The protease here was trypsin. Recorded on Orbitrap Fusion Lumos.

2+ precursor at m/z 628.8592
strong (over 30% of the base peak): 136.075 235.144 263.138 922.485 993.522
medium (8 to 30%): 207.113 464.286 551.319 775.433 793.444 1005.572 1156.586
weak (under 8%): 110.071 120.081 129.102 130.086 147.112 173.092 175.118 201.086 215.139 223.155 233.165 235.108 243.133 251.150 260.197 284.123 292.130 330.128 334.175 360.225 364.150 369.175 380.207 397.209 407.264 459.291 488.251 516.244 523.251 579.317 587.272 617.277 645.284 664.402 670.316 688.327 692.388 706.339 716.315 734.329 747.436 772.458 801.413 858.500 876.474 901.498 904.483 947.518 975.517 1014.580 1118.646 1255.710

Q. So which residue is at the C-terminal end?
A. Lysine (K)

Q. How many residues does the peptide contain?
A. 11 residues.

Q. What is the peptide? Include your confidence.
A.
#1 IELEEALVNVK, 0.99

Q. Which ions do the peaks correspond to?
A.
993.522: b9-H2O
243.133: b2
215.139: a2
147.112: y1
1014.580: y9
330.128: internal EEA
901.498: y8
772.458: y7
129.102: y1-H2O
360.225: y3
130.086: y1-NH3
459.291: y4

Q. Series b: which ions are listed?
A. b2.

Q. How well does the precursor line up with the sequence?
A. The theoretical value, m/z 628.8585, yields a relative error of +1.2 ppm.